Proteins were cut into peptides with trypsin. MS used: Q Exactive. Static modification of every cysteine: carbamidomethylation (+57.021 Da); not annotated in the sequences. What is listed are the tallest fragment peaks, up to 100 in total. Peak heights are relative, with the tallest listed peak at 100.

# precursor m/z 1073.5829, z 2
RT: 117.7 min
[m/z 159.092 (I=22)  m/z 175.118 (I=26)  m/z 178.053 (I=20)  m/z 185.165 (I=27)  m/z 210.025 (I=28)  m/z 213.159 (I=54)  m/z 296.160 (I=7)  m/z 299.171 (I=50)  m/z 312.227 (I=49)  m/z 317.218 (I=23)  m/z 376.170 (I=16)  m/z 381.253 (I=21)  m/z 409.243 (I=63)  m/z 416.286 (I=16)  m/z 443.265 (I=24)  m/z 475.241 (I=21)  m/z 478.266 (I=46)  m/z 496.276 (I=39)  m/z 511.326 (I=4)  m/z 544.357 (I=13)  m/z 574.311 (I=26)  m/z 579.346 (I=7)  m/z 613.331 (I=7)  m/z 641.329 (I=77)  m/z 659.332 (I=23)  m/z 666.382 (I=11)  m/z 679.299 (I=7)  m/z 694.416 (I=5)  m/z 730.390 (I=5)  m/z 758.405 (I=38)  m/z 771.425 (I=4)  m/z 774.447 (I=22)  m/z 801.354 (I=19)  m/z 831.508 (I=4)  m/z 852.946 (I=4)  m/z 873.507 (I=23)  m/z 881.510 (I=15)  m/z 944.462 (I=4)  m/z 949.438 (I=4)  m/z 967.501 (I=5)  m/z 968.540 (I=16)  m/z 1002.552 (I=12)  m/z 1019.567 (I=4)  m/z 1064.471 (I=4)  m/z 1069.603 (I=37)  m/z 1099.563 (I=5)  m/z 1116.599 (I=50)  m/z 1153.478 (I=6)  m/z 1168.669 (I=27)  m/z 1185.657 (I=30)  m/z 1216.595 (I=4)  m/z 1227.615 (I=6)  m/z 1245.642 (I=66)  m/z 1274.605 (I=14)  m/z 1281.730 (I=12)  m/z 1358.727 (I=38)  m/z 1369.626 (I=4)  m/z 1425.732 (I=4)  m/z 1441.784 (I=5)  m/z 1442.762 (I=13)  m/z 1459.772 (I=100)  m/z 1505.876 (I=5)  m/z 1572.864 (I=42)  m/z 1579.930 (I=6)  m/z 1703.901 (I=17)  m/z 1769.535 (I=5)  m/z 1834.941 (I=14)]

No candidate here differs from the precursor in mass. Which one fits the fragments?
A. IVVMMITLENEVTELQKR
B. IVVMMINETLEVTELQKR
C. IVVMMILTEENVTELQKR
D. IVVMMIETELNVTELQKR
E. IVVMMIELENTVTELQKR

Candidate A: IVVMMITLENEVTELQKR. Ion matches (b and y): 18 for A, 15 for B, 16 for C, 14 for D and 14 for E.

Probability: 99%
Labelled peaks: 175.118 [y(1)], 185.165 [a(2)], 213.159 [b(2)], 312.227 [b(3)], 376.170 [MMI internal], 443.265 [b(4)], 475.241 [VMMI internal], 544.357 [y(4)], 574.311 [b(5)], 730.390 [y(12) 2+], 774.447 [y(6)], 873.507 [y(7)], 967.501 [y(16) 2+], 1002.552 [y(8)], 1099.563 [y(9)-NH3], 1116.599 [y(9)], 1245.642 [y(10)], 1358.727 [y(11)], 1442.762 [y(12)-NH3], 1459.772 [y(12)], 1572.864 [y(13)], 1703.901 [y(14)], 1834.941 [y(15)]